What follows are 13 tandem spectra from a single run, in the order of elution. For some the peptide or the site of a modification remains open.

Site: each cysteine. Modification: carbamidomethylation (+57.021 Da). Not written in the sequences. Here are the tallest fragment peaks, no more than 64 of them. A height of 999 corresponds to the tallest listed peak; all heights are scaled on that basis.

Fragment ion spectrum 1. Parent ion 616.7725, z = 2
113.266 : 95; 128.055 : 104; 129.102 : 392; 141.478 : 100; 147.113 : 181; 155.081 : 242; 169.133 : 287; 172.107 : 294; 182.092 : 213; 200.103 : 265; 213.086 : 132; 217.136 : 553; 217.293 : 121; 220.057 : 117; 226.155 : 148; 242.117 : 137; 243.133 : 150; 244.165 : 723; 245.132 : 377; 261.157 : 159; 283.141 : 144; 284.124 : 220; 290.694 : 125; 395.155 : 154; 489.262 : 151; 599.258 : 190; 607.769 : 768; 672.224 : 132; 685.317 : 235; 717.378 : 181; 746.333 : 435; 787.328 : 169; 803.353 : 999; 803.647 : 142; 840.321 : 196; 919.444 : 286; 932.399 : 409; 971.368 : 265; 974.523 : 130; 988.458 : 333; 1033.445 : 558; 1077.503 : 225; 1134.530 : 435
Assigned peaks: {"y1": 147.113, "y2": 244.165, "y6": 746.333, "y7": 803.353, "y8": 932.399, "y9": 1033.445, "b2": 200.103, "y1-H2O": 129.102, "y2-H2O": 226.155, "b2-H2O": 182.092, "b3-H2O": 283.141, "b3-NH3": 284.124, "b9-H2O": 971.368, "a2": 172.107, "prec-H2O++": 607.769, "int. GP": 155.081}
Leading candidate: QATEGPCNMPK
P(correct): 99%
Runners-up: none found
Chemical formula: C49H81N15O18S2 | Monoisotopic mass: 1231.5325 Da | Precursor error: -1.7 ppm | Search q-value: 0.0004 | Precursor neutral mass: 1231.530 Da

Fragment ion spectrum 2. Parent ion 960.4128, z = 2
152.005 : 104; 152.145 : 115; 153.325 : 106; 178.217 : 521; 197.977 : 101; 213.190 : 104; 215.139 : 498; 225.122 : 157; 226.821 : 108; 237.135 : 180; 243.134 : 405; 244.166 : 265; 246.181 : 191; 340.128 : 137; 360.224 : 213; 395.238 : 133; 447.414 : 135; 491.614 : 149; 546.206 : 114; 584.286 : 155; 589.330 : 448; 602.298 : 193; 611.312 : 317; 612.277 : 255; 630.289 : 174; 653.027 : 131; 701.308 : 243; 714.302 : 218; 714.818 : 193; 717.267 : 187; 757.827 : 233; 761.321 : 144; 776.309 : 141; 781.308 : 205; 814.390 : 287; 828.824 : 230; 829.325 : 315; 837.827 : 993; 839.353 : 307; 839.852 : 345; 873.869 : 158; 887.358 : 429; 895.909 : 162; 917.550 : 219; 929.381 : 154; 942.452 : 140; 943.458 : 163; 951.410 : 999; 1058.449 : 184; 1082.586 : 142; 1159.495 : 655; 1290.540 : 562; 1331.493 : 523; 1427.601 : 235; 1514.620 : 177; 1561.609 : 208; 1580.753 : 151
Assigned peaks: {"y2": 246.181, "y3": 360.224, "y5": 589.330, "y9": 1058.449, "y10": 1159.495, "y11": 1290.540, "y12": 1427.601, "y12++": 714.302, "y13": 1514.620, "y13++": 757.827, "y14++": 839.353, "b2": 243.134, "b5": 630.289, "b6": 761.321, "b11": 1331.493, "b14++": 837.827, "b15++": 887.358, "b2-H2O": 225.122, "b5-H2O": 612.277, "b14-H2O++": 828.824, "b14-NH3++": 829.325, "a2": 215.139, "prec-H2O++": 951.410, "y14++ M+1": 839.852}
Leading candidate: EIYSHMTCATDTQNVK, carrying a sodium ion in place of a proton (+21.982 Da) at an undetermined site
P(correct): 90%
Runners-up: none found
Precursor neutral mass: 1918.811 Da

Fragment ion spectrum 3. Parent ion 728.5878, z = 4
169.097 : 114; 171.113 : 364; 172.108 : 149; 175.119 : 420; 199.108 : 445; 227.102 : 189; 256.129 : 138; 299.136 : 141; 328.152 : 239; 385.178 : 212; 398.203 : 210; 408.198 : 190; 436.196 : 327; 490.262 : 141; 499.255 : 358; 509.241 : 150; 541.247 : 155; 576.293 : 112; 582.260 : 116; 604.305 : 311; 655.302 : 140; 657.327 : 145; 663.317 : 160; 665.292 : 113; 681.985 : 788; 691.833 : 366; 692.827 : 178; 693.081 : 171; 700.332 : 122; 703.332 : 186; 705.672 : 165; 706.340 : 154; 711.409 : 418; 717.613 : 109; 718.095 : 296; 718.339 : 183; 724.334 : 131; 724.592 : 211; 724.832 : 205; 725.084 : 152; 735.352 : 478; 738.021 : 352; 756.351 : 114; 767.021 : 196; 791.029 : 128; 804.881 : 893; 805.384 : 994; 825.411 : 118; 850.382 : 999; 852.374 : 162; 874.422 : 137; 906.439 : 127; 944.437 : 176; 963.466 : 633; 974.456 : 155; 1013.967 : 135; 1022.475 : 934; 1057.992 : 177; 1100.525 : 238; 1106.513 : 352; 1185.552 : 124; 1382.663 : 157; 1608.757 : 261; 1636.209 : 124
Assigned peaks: {"y1": 175.119, "y4": 490.262, "y5": 604.305, "y6": 735.352, "y7": 850.382, "y8": 963.466, "y9": 1100.525, "y12++": 663.317, "y13": 1382.663, "y13++": 691.833, "y14++": 756.351, "y15": 1608.757, "y15++": 804.881, "y20++": 1022.475, "y20+++": 681.985, "y21++": 1057.992, "y21+++": 705.672, "y22++": 1106.513, "y22+++": 738.021, "y23+++": 767.021, "y24++": 1185.552, "b2": 199.108, "b3": 328.152, "b4": 385.178, "b15++": 700.332, "b21++": 974.456, "b27+++": 874.422, "y20-NH3++": 1013.967, "a2": 171.113, "int. PA": 169.097, "int. PE": 227.102, "int. ASP": 256.129, "int. PGSG": 299.136, "int. PGSGH": 436.196, "int. PEGPGA": 509.241, "y15++ M+1": 805.384}
Leading candidate: TPEGRASPAPGSGHPEGPGAHLDMNSLDR at M+1
P(correct): 90%
Runners-up: none found
Chemical formula: C120H188N40O43S | Monoisotopic mass: 2909.3475 Da | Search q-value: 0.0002 | Precursor neutral mass: 2910.322 Da (M+1 peak)

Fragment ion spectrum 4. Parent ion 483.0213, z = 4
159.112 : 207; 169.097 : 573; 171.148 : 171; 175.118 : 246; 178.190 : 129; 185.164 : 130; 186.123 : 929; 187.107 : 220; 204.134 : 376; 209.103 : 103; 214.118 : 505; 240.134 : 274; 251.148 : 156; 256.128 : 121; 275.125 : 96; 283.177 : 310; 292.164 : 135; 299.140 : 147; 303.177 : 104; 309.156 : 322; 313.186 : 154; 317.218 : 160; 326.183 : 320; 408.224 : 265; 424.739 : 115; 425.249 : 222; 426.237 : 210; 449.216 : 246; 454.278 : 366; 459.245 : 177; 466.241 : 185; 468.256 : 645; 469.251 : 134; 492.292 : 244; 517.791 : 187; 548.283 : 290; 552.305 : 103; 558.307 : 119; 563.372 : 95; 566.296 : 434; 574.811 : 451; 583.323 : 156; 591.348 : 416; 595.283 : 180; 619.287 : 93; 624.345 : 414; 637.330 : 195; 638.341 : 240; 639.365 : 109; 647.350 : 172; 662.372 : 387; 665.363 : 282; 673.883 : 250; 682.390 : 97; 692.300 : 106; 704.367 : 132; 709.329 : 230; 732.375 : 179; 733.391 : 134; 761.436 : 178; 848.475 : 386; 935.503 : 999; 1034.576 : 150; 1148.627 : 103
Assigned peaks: {"y2": 204.134, "y3": 317.218, "y3++": 159.112, "y4": 454.278, "y6": 662.372, "y7": 761.436, "y8": 848.475, "y8++": 424.739, "y9": 935.503, "y9++": 468.256, "y10": 1034.576, "y10++": 517.791, "y11": 1148.627, "y11++": 574.811, "y12++": 624.345, "y13++": 673.883, "b2": 187.107, "b5": 426.237, "y2-H2O": 186.123, "y9-H2O++": 459.245, "y11-NH3++": 566.296, "y13-NH3++": 665.363, "b2-H2O": 169.097, "b3-H2O": 240.134, "b5-H2O": 408.224, "int. AH": 209.103, "int. VN": 214.118, "int. HI": 251.148, "int. SAP": 256.128, "int. HH": 275.125, "int. VVN": 313.186}
Leading candidate: VSAPARVVNVSSVAHHIGK at M+1
P(correct): 55%
Runners-up: VSAPARVVN[Deamidated]VSSVAHHIGK [35%]
Precursor neutral mass: 1928.056 Da (M+1 peak)

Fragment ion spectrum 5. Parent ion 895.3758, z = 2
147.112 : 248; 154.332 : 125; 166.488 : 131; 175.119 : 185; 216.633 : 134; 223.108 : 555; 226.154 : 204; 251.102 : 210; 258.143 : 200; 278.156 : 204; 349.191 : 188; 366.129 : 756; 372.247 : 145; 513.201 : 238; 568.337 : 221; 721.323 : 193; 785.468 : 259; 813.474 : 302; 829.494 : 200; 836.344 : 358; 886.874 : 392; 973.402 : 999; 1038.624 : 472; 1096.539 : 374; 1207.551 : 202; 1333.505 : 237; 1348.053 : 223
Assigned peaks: {"y1": 147.112, "y2": 278.156, "y3": 349.191, "b2": 251.102, "b3": 366.129, "b4": 513.201, "a2": 223.108, "prec-NH3++": 886.874}
Leading candidate: SYDFFRHDN[Deamidated]EEAMK
P(correct): 85%
Runners-up: none found
Chemical formula: C78H108N20O27S | Monoisotopic mass: 1788.7413 Da | Precursor error: -2.4 ppm | Precursor neutral mass: 1788.737 Da

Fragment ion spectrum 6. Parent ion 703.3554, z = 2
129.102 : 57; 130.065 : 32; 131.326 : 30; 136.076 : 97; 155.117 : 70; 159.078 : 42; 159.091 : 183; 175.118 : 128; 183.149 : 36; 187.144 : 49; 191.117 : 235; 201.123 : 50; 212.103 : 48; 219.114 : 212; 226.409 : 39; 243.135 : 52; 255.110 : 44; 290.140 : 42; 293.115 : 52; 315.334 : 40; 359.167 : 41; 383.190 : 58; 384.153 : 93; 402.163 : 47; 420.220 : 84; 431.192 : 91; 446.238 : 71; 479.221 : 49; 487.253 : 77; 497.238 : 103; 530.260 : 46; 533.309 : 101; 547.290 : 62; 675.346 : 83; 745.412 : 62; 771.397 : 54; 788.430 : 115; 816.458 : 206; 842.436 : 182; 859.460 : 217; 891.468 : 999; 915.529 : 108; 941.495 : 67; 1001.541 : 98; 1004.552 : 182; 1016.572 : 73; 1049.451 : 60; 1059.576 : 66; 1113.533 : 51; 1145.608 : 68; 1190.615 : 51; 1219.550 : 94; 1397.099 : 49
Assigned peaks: {"y1": 175.118, "y4": 420.220, "y5": 533.309, "y8": 891.468, "y8++": 446.238, "y9": 1004.552, "y11": 1190.615, "b5": 402.163, "b4-H2O": 255.110, "b5-H2O": 384.153, "b6-H2O": 497.238}
Leading candidate: GGTGELPNFITGSR
P(correct): 90%
Runners-up: none found
Chemical formula: C60H96N18O21 | Monoisotopic mass: 1404.6997 Da | Precursor error: -2.5 ppm | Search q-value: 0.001 | Precursor neutral mass: 1404.696 Da

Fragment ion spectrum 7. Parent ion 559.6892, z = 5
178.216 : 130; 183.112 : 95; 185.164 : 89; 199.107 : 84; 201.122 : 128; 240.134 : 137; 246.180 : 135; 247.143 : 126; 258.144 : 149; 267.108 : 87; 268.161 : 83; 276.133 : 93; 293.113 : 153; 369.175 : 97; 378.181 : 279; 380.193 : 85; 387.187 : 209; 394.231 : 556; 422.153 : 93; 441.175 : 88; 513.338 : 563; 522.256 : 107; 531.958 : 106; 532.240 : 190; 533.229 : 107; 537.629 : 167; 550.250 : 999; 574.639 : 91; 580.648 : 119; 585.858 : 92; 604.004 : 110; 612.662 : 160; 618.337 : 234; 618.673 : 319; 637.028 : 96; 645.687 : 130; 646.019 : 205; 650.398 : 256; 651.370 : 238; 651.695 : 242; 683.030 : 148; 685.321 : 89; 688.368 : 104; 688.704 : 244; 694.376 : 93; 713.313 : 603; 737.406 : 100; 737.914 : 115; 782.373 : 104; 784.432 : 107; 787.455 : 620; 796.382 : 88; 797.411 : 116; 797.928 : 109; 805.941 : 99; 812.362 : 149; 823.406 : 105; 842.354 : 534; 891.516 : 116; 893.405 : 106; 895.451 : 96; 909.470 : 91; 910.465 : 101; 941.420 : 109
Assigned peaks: {"y2": 246.180, "y5": 513.338, "y6": 650.398, "y7": 787.455, "y7++": 394.231, "b2": 258.144, "b3": 387.187, "b4": 550.250, "b5": 713.313, "b6": 842.354, "b7": 941.420, "b13++": 812.362, "b2-H2O": 240.134, "b3-H2O": 369.175, "b4-H2O": 532.240, "a4": 522.256, "a5": 685.321, "int. EH": 267.108, "int. EY": 293.113, "int. LEH": 380.193, "int. EEY": 422.153, "int. HTSD": 441.175}
Leading candidate: KEEYYEVLEHTSDILRHHPGIVK at M+2
P(correct): 90%
Runners-up: none found
Chemical formula: C126H194N34O38 | Monoisotopic mass: 2791.4293 Da | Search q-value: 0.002 | Precursor neutral mass: 2793.410 Da (M+2 peak)

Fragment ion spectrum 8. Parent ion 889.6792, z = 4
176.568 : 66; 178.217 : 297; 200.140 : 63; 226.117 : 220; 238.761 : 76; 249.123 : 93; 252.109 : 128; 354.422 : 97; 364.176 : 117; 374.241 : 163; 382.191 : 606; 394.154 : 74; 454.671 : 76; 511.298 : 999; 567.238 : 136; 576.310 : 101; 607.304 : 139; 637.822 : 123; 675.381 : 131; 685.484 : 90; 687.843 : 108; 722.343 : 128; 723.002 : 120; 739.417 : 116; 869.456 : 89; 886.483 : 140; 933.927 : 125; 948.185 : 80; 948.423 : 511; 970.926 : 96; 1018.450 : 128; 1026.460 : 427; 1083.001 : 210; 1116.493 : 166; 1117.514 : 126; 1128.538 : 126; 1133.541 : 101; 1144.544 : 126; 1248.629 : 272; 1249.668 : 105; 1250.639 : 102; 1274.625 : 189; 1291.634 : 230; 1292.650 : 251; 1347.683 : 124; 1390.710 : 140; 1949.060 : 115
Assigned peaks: {"y6": 739.417, "y7": 886.483, "y10": 1291.634, "y11": 1390.710, "b3": 382.191, "b5": 607.304, "b8": 948.423, "b10": 1116.493, "b16++": 933.927, "b18++": 1026.460, "b19++": 1083.001, "b19+++": 722.343, "y7-NH3": 869.456, "y10-NH3": 1274.625, "y10-NH3++": 637.822, "b3-H2O": 364.176, "int. AK": 200.140, "int. PQ": 226.117, "int. PQPED": 567.238}
Leading candidate: LMHPQPEDPAKESYQDANLVFEEFARHN[Deamidated]LK at M+1
P(correct): 90%
Runners-up: none found
Chemical formula: C158H236N42O50S | Monoisotopic mass: 3553.6936 Da | Precursor neutral mass: 3554.688 Da (M+1 peak)

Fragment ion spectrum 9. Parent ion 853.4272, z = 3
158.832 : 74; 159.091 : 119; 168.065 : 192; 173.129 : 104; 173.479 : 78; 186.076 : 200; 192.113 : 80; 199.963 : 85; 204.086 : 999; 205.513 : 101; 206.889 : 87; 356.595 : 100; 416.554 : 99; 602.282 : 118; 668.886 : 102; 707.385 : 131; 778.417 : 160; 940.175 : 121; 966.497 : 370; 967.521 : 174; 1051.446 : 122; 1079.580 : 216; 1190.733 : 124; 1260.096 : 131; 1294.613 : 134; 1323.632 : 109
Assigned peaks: {"y6": 707.385, "y7": 778.417, "y9": 966.497, "y10": 1079.580, "W immonium": 159.091}
Leading candidate: AVSRVGSHPEGGASWLSTAANFLSR at M+1
P(correct): 60%
Runners-up: none found
Precursor neutral mass: 2557.260 Da (M+1 peak)

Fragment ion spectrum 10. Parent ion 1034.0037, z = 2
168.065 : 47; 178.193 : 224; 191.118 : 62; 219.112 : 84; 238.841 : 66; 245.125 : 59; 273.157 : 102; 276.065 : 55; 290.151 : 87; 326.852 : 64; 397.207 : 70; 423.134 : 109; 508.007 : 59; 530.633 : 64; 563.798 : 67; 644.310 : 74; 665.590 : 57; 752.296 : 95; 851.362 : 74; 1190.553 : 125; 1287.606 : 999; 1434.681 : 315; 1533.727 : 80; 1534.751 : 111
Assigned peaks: {"y6": 752.296, "y7": 851.362, "y10": 1190.553, "y11": 1287.606, "y11++": 644.310, "y12": 1434.681, "y13": 1533.727, "b2": 219.112, "b3": 290.151, "a2": 191.118}
Leading candidate: AFASRVFPPEIVEQMGCK at M+1
P(correct): 90%
Runners-up: none found
Chemical formula: C92H144N24O26S2 | Monoisotopic mass: 2065.0125 Da | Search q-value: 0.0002 | Precursor neutral mass: 2065.993 Da (M+1 peak)

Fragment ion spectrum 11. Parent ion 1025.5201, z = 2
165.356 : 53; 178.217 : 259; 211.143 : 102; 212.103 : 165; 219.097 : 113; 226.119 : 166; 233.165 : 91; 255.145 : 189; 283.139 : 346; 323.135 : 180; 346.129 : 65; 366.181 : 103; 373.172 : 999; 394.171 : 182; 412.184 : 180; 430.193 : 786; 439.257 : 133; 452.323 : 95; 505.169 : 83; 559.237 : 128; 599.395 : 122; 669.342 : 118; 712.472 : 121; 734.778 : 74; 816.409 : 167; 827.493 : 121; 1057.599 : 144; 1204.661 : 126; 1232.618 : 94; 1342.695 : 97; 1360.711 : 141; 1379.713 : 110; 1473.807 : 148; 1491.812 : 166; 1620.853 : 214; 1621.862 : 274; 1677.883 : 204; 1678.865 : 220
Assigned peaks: {"y2": 219.097, "y4": 373.172, "y5": 430.193, "y6": 559.237, "b5": 599.395, "b6": 712.472, "b7": 827.493, "b9": 1057.599, "b10": 1204.661, "b13": 1491.812, "b14": 1620.853, "b15": 1677.883, "y5-H2O": 412.184, "b12-H2O": 1360.711, "b13-H2O": 1473.807, "a2": 233.165, "int. PL": 211.143, "int. GPG": 212.103, "int. PGA": 226.119, "int. GPGA": 283.139, "int. PLID": 439.257, "int. LKPL": 452.323, "int. PLIDTE": 669.342, "b14 M+1": 1621.862}
Leading candidate: FLKPLIDTEFSSIEGPGAE
P(correct): 99%
Runners-up: none found
Chemical formula: C94H144N20O31 | Monoisotopic mass: 2049.0306 Da | Precursor error: -2.4 ppm | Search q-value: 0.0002 | Precursor neutral mass: 2049.026 Da

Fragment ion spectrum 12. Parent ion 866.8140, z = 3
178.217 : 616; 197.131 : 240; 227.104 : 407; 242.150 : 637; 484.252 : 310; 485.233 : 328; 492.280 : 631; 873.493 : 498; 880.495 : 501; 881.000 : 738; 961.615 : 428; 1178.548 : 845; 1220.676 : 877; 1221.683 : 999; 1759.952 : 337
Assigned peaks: {"y8": 873.493, "y11": 1220.676, "y16": 1759.952, "y16++": 880.495, "b2": 242.150, "b4": 484.252, "int. QNIE": 485.233, "y16++ M+1": 881.000, "y11 M+1": 1221.683}
Leading candidate: LQQNIEIPEISLPIHPMITNVAK
P(correct): 60%
Runners-up: none found
Precursor neutral mass: 2597.420 Da

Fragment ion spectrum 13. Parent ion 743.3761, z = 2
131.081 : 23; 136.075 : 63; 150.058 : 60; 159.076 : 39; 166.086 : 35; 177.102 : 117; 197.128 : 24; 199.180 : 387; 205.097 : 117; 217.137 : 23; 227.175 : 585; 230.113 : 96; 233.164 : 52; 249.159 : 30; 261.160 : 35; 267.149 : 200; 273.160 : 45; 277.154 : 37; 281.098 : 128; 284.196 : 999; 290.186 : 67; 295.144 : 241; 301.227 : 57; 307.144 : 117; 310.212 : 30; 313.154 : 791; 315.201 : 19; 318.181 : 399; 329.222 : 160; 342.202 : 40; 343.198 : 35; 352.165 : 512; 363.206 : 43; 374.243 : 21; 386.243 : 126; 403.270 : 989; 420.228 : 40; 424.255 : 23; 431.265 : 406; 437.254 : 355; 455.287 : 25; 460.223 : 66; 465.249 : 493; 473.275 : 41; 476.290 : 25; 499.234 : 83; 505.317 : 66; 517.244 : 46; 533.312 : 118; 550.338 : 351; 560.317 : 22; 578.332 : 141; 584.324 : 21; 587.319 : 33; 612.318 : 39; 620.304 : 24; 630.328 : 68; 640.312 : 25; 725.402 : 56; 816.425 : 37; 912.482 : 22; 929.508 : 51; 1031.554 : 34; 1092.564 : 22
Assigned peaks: {"y1": 150.058, "y2": 281.098, "b2": 159.076, "b3": 230.113, "b4": 343.198, "b6": 620.304, "b8": 816.425, "b9": 929.508, "b10": 1092.564, "b9-NH3": 912.482, "a2": 131.081, "a4": 315.201, "Y immonium": 136.075}
Leading candidate: SAAIYNPVIYIMM
P(correct): 90%
Runners-up: none found
Chemical formula: C69H108N14O18S2 | Monoisotopic mass: 1484.7407 Da | Precursor error: -2.1 ppm | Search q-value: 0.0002 | Precursor neutral mass: 1484.738 Da

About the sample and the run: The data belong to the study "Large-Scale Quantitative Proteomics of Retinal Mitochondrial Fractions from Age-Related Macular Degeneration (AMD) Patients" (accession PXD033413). The sample is from Homo sapiens. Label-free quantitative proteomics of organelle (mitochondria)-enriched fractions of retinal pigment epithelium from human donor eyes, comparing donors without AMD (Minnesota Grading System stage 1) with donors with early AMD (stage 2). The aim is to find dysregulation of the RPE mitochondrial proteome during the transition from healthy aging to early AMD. Digested with trypsin. Mass spectrometer used: Orbitrap Fusion Lumos.